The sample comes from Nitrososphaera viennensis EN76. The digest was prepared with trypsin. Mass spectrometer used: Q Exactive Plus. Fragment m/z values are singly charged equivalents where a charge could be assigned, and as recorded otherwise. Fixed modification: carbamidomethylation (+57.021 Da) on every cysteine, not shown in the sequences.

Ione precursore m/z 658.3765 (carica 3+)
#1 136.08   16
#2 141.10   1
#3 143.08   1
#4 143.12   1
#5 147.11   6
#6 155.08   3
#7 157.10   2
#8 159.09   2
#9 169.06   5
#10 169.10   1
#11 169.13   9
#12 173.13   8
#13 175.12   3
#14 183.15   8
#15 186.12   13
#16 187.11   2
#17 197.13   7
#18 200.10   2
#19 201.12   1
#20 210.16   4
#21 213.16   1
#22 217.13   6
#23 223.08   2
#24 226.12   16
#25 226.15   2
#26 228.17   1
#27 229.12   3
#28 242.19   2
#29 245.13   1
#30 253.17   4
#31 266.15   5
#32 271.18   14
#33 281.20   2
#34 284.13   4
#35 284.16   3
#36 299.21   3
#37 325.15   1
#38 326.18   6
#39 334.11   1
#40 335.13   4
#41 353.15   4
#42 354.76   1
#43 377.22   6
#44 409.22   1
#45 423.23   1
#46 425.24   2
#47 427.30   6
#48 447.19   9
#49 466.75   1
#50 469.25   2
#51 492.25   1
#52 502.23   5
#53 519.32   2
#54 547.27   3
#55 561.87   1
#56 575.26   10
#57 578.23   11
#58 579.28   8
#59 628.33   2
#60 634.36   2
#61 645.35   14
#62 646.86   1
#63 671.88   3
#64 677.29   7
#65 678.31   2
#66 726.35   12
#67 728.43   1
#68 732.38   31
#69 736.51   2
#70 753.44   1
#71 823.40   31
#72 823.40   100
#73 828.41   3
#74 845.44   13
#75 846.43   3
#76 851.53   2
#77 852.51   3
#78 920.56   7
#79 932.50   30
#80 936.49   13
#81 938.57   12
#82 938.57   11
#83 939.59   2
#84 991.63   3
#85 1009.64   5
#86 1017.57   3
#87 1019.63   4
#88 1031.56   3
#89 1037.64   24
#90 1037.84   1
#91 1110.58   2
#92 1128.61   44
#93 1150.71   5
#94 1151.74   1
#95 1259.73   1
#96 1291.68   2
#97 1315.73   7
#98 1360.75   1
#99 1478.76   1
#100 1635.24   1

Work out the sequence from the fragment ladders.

Precursor m/z 658.3765, charge 3+, neutral mass 1972.108 Da.

y series, reading in from the C-terminus, initial value water plus a proton (19.018):
y1 147.11: +128.09 = K
y3 377.22: +230.11 = tentatively E + T, or M + V, order unknown
y4 492.25: +115.03 = D
y5 579.28: +87.03 = S
y6 726.35: +147.07 = F
y7 823.40: +97.05 = P
y8 936.49: +113.09 = L/I
Interval from the last y ion to the full peptide (MH+): 1036.62 = a gap, left open

For the b series, read from the N-terminus and start from a proton (1.007):
b2 186.12: +185.11 = tentatively G + K, order unknown
b3 299.21: +113.09 = L/I
b4 427.30: +128.09 = K
b(n) 736.51: +309.21 = a gap, left open
b(n) 851.53: +115.02 = D
b(n) 938.57: +87.04 = S
b(n) 1037.64: +99.07 = V
b(n) 1150.71: +113.07 = L/I

The steps fix [gap 185.11]LK[gap 309.21]DSVLPFSD[gap 230.11]K, where a mass stands for residues that they leave open. Any L could be I.

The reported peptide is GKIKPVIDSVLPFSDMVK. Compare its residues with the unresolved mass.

185.11 = GK (calculated 185.116)
309.21 = PVI (calculated 309.205)
230.11 = MV (calculated 230.109)
The whole peptide comes to 1972.107 Da, against 1972.108 measured.

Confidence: very high
Ions assigned: b3-H2O++ at 141.10, y1 at 147.11, b2-NH3 at 169.10, b2 at 186.12, y2-H2O at 228.17, b3-H2O at 281.20, b3 at 299.21, int. SDM at 334.11, y3 at 377.22, int. PVID at 425.24, b4 at 427.30, int. PFSD at 447.19, y4 at 492.25, b10++ at 519.32, int. PFSDM at 578.23, y5 at 579.28, int. PFSDMV at 677.29, y6 at 726.35, b7 at 736.51, y7 at 823.40, b8 at 851.53, b9-H2O at 920.56, y8 at 936.49, b9 at 938.57, a10 at 1009.64, b10-H2O at 1019.63, b10 at 1037.64, b11 at 1150.71